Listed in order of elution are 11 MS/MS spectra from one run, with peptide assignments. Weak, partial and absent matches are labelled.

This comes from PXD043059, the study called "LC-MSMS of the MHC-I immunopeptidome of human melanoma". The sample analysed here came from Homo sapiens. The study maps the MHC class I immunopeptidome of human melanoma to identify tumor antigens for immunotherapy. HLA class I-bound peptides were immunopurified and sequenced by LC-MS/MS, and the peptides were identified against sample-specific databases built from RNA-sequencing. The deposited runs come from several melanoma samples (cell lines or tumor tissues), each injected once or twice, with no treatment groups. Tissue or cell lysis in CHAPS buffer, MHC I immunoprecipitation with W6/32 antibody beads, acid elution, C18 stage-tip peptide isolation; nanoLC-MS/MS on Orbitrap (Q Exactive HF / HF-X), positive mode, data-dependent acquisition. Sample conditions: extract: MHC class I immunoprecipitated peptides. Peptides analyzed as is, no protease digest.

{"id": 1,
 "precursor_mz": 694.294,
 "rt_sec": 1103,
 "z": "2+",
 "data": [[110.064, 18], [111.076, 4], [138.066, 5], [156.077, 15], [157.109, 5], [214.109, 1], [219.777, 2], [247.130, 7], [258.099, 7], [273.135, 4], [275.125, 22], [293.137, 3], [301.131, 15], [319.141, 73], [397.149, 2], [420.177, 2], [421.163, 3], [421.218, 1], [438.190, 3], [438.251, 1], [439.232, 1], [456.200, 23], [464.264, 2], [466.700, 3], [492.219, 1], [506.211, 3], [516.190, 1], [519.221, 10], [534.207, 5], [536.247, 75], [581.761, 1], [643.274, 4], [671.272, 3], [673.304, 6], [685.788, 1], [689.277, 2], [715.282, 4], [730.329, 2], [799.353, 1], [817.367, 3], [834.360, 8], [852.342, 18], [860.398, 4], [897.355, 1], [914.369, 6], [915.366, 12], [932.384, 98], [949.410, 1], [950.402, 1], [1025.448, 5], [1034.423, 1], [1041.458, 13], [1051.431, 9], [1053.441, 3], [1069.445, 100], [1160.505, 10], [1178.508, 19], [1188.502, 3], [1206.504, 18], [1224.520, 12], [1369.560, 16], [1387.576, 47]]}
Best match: RYTDHGSDHHY 0.99
PTMs: none | Protein: RNA-binding protein 7 (RBM7, Q9Y580)
Peak annotations: y2 +HY at 319.141, y3 +H at 456.200, y6 +GSD at 715.282, y7 +H at 852.342, b3 +RYT at 421.218, b4 +D at 536.247, b5 +H at 673.304, b6 +G at 730.329, b7 +S at 817.367, b8 +D at 932.384, b8^2 at 466.700, b9 +H at 1069.445, b10 +H at 1206.504, y2-18 at 301.131, y3-18 at 438.190, b4-17 at 519.221, b7-18 at 799.353, b8-18 at 914.369, b8-17 at 915.366, b9-18 at 1051.431, b10-18 at 1188.502, a9 at 1041.458, a10 at 1178.508, parent-17^2 at 685.788, parent at 1387.576, int HH-28 at 247.130, int HH at 275.125, int DHGS at 397.149

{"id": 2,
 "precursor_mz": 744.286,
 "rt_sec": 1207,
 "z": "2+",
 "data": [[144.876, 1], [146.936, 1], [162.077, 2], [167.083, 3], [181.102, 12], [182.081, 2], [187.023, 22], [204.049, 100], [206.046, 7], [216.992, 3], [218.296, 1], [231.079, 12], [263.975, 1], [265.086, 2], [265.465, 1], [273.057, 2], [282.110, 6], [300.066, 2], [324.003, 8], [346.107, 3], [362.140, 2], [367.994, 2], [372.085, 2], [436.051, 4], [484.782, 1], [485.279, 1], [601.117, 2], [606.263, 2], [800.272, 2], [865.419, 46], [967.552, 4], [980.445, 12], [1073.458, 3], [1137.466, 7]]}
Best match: none found

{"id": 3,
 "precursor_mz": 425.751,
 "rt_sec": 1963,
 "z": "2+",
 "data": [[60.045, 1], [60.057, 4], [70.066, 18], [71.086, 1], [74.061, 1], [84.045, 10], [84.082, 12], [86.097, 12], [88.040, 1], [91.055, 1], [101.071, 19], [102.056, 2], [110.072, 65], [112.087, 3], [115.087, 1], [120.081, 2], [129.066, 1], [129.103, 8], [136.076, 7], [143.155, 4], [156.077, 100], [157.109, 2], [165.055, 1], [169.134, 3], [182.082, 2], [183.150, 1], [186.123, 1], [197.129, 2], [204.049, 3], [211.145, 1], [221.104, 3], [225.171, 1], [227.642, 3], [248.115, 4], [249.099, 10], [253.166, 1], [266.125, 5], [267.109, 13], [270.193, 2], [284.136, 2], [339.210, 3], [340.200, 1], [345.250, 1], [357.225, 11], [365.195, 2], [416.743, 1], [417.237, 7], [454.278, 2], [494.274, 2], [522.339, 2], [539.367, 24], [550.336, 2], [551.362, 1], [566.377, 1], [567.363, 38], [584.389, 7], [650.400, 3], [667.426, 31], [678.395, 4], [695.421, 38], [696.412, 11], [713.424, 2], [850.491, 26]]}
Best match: RTVPLAGH 0.70; or something unlisted 0.30
Peak annotations: y1 +H at 156.077, y3 +AG at 284.136, y5 +PL at 494.274, b3 +RTV at 357.225, b4 +P at 454.278, b4^2 at 227.642, b5 +L at 567.363, b7 +AG at 695.421, y3-18 at 266.125, b3-17 at 340.200, b5-17 at 550.336, b7-17 at 678.395, a5 at 539.367, a7 at 667.426, parent-18^2 at 416.743, parent-17^2 at 417.237, parent at 850.491, int AG-28 at 101.071, int AG at 129.066, int VP-28 at 169.134, int PL-28 at 183.150, int VP at 197.129, int PL at 211.145, imm(P) at 70.066, imm(T) at 74.061, imm(L/I) at 86.097, imm(H) at 110.072, imm(R-17) at 112.087

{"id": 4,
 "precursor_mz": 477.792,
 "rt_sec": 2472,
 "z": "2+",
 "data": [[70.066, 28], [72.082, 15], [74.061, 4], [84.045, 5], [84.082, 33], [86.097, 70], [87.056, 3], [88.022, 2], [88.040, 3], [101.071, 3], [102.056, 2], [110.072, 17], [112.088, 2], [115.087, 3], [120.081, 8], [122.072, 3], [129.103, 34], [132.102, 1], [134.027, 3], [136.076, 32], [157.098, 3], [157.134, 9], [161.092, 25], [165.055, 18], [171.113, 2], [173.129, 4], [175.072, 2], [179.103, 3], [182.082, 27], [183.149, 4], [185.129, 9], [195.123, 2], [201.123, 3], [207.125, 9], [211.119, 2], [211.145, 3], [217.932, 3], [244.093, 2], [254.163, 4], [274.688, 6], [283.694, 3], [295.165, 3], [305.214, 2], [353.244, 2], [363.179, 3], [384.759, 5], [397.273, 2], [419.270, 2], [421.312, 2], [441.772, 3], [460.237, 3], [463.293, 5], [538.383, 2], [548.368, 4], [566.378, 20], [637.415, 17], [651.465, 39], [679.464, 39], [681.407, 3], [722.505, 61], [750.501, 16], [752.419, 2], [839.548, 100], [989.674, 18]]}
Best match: unknown

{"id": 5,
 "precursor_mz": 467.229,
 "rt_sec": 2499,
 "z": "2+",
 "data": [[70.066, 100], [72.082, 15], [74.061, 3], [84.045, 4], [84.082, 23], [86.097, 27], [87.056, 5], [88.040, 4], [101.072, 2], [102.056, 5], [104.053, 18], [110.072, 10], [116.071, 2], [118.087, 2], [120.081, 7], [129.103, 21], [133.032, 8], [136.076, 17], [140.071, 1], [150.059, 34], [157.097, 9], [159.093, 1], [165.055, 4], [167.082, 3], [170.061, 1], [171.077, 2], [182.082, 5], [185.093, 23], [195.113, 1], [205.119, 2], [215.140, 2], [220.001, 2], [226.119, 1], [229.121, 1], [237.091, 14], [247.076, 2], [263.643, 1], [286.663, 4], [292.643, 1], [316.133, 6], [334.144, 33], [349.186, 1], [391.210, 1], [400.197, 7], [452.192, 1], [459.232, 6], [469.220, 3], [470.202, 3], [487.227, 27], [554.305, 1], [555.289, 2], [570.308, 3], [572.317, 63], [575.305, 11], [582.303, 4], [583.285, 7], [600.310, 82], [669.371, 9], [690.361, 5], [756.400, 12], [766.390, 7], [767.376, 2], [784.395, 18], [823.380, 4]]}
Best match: NERSIPSM 0.95
PTMs: none | Protein: DNA topoisomerase 2-alpha (TOP2A, P11388)
Peak annotations: y1 +M at 150.059, y2 +S at 237.091, y3 +P at 334.144, y6 +RSI at 690.361, b3 +NER at 400.197, b4 +S at 487.227, b5 +I at 600.310, b6^2 +P at 349.186, b7 +S at 784.395, y3-18 at 316.133, b4-18 at 469.220, b4-17 at 470.202, b5-18 at 582.303, b5-17 at 583.285, b7-18 at 766.390, b7-17 at 767.376, a1 at 87.056, a4 at 459.232, a5 at 572.317, a7 at 756.400, int PS-28 at 157.097, int PS-18 at 167.082, int PS at 185.093, imm(P) at 70.066, imm(E-18) at 84.045, imm(L/I) at 86.097, imm(E) at 102.056, imm(M) at 104.053

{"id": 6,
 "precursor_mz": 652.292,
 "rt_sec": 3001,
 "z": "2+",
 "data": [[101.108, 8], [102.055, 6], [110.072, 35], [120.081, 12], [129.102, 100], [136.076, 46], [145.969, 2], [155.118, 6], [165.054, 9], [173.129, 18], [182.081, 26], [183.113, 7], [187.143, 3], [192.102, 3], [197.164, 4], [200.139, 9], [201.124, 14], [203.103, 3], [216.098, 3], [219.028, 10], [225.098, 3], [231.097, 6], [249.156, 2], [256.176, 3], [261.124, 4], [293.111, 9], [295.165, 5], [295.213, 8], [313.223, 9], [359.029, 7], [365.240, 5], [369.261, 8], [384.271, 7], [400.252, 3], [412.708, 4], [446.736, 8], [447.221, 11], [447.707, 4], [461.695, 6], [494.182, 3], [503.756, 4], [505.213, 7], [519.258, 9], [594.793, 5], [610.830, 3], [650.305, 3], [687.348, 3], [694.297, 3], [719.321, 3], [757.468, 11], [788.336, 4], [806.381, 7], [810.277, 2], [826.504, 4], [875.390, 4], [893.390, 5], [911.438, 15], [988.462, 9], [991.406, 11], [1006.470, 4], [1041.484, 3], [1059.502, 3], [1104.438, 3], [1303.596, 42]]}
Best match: no confident match

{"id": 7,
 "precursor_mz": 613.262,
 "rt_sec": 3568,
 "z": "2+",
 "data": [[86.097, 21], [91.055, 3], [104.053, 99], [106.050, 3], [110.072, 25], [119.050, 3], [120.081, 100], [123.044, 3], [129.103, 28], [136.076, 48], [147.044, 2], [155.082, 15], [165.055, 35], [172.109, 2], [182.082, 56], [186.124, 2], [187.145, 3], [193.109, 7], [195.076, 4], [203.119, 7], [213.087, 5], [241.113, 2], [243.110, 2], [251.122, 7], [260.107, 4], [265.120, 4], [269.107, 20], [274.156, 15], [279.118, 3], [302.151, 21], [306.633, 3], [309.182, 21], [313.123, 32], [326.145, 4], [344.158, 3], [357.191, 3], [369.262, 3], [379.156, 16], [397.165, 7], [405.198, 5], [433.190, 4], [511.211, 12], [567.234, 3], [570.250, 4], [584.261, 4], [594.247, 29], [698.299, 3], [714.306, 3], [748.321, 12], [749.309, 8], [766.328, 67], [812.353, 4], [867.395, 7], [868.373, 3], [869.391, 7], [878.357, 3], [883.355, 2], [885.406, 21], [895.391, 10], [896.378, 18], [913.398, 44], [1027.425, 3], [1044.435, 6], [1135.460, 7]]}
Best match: HMQNTPGFMY 0.99
PTMs: none | Protein: ATP-dependent RNA helicase DDX18 (DDX18, Q9NVP1)
Peak annotations: y1 +Y at 182.082, y2 +M at 313.123, b2 +HM at 269.107, b3 +Q at 397.165, b4 +N at 511.211, b5^2 +T at 306.633, b7 +PG at 766.328, b8 +F at 913.398, b9 +M at 1044.435, b3-18 at 379.156, b5-18 at 594.247, b7-18 at 748.321, b7-17 at 749.309, b8-18 at 895.391, b8-17 at 896.378, b9-17 at 1027.425, a2 at 241.113, a8 at 885.406, int PG at 155.082, int QN at 243.110, int FM-28 at 251.122, int MQ at 260.107, int FM at 279.118, int PGF at 302.151, int QNT-18 at 326.145, int QNT at 344.158, int PGFM at 433.190, imm(M) at 104.053, imm(H) at 110.072, imm(F) at 120.081, imm(Y) at 136.076

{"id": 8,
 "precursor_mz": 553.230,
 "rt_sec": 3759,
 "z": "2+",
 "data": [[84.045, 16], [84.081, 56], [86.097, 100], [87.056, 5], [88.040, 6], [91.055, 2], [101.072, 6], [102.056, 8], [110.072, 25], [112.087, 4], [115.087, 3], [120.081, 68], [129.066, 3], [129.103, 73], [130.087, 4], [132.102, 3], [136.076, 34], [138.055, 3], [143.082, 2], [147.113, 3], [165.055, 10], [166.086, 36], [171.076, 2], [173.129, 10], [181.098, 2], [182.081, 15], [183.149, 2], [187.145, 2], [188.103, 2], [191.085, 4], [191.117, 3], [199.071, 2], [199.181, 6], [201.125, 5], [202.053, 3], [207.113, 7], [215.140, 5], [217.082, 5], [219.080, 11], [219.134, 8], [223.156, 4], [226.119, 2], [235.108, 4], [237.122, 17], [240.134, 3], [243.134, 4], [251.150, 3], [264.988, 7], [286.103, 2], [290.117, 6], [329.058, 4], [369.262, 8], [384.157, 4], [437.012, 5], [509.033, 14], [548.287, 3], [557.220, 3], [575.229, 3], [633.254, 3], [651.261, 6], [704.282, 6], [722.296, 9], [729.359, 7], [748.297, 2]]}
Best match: FSDTEAAM(+15.99)AF 0.80; or something unlisted 0.20
Peak annotations: y1 +F at 166.086, y2 +A at 237.122, y3 +M(+15.99) at 384.157, b2 +FS at 235.108, b6 at 651.261, b7 +A at 722.296, b6-18 at 633.254, b7-18 at 704.282, a2 at 207.113, int AAM(+15.99) at 290.117, imm(E-18) at 84.045, imm(D) at 88.040, imm(E) at 102.056, imm(F) at 120.081

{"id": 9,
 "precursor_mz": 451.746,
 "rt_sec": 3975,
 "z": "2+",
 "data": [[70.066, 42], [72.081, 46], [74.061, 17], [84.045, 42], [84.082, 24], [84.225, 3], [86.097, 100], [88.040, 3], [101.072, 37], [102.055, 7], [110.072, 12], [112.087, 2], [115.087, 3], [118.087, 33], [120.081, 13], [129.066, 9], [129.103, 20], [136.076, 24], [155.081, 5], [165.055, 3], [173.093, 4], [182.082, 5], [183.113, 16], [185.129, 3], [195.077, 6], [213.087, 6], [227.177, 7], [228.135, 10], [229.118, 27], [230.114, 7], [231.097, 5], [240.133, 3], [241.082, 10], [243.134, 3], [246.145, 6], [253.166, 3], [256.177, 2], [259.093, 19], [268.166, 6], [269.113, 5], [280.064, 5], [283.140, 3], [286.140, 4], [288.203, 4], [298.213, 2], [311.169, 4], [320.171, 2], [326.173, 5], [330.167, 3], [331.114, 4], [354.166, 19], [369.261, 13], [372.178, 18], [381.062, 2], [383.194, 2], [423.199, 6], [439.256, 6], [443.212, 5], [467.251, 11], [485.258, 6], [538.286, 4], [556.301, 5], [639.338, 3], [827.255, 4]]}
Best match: EELLATQV 0.98
PTMs: none | Protein: Coiled-coil domain-containing protein 50 (CCDC50, Q8IVM0)
Peak annotations: y1 +V at 118.087, y2 +Q at 246.145, b2 +EE at 259.093, b3 +L at 372.178, b4 +L at 485.258, b5 +A at 556.301, y2-18 at 228.135, y2-17 at 229.118, y3-17 at 330.167, b2-18 at 241.082, b3-18 at 354.166, b4-18 at 467.251, b5-18 at 538.286, b6-18 at 639.338, a1 at 102.055, a2 at 231.097, int AT-18 at 155.081, int AT at 173.093, int LA at 185.129, int LL at 227.177, int TQ at 230.114, int EL at 243.134, int LLA at 298.213, imm(V) at 72.081, imm(T) at 74.061, imm(E-18) at 84.045, imm(L/I) at 86.097, imm(Q) at 101.072

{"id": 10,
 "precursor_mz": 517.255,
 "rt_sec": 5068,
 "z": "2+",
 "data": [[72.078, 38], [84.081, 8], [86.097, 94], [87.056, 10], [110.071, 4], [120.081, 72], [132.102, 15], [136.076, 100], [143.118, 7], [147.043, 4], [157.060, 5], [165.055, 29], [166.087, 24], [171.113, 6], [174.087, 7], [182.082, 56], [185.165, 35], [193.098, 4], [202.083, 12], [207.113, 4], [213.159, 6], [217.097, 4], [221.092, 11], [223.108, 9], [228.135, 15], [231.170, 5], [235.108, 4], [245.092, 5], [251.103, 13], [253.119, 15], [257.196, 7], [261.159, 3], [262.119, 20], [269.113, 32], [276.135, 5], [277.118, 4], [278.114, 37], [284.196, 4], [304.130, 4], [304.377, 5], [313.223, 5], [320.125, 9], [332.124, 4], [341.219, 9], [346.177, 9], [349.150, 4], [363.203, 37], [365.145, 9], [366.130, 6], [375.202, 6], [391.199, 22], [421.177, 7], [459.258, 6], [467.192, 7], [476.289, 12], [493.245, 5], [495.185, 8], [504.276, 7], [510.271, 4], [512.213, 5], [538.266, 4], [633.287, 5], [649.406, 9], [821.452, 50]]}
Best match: YGGLIFNSY 0.98
PTMs: none | Protein: Cytochrome c oxidase subunit 2 (MT-CO2, P00403)
Peak annotations: y1 +Y at 182.082, y2 +S at 269.113, b2 +YG at 221.092, b3 +G at 278.114, b4 +L at 391.199, y2-18 at 251.103, y3-18 at 365.145, y3-17 at 366.130, y4-18 at 512.213, a2 at 193.098, a4 at 363.203, int GL-28 at 143.118, int GL at 171.113, int NS-28 at 174.087, int NS at 202.083, int GGL at 228.135, int IF at 261.159, int FN at 262.119, int GLI at 284.196, int GGLI at 341.219, int FNS at 349.150, int IFN at 375.202, imm(L/I) at 86.097, imm(N) at 87.056, imm(F) at 120.081, imm(Y) at 136.076

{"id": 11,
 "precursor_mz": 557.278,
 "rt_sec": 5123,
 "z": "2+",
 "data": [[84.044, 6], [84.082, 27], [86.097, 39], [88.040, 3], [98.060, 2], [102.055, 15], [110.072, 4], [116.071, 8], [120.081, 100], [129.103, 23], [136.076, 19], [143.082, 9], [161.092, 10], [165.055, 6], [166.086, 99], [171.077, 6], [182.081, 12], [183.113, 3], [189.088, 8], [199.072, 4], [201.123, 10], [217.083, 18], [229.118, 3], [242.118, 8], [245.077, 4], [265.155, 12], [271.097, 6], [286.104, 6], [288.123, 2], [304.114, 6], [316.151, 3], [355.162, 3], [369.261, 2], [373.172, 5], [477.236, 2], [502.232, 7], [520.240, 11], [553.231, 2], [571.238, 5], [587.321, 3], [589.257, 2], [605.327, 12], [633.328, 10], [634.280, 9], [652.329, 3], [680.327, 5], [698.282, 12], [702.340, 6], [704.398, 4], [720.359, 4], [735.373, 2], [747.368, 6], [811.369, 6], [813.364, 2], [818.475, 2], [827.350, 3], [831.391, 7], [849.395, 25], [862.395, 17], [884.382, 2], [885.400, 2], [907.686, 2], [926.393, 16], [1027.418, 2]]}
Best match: DEKFLSEVF 0.98
PTMs: none | Protein: Serine/threonine-protein phosphatase 4 regulatory subunit 3B (PPP4R3B, Q5MIZ7)
Peak annotations: y1 +F at 166.086, y2 +V at 265.155, b2 +DE at 245.077, b3 +K at 373.172, b4 +F at 520.240, b5 +L at 633.328, b6 +S at 720.359, b7 +E at 849.395, b3-18 at 355.162, b4-18 at 502.232, b6-18 at 702.340, b7-18 at 831.391, a1 at 88.040, a2 at 217.083, a5 at 605.327, int LS-18 at 183.113, int LS at 201.123, int EV at 229.118, int SEV at 316.151, int FLSE at 477.236, imm(E-18) at 84.044, imm(K-17) at 84.082, imm(L/I) at 86.097, imm(E) at 102.055, imm(F) at 120.081